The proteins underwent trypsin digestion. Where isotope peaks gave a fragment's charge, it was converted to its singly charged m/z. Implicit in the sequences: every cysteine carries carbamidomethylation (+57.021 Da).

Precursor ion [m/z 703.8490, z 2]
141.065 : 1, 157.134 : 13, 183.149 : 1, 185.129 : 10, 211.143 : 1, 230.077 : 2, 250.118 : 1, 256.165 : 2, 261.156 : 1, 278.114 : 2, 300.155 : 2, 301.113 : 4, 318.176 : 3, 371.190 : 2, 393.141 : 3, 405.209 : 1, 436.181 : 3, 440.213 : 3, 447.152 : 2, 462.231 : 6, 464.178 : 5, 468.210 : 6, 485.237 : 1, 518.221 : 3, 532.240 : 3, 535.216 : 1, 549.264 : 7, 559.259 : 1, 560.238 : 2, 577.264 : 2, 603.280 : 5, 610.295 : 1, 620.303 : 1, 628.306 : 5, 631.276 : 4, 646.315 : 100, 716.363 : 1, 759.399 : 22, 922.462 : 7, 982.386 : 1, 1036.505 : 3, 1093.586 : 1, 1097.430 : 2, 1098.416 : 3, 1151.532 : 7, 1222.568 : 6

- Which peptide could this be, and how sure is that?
  ALADNYIPSGSGGGK
Conf.: secure, 99%

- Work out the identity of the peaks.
  261.156 y3, 318.176 y4, 405.209 y5, 462.231 y6, 549.264 y7, 646.315 y8, 759.399 y9, 922.462 y10, 1036.505 y11, 1151.532 y12, 1222.568 y13, 185.129 b2, 256.165 b3, 371.190 b4, 485.237 b5, 532.240 y7-NH3, 628.306 y8-H2O, 603.280 y13-NH3++, 468.210 b5-NH3, 631.276 b6-NH3, 157.134 a2, 183.149 internal-IP-CO, 211.143 internal-IP, 230.077 internal-DN, 250.118 internal-NY-CO, 278.114 internal-NY, 300.155 internal-LAD, 301.113 internal-ADN, 393.141 internal-DNY, 464.178 internal-ADNY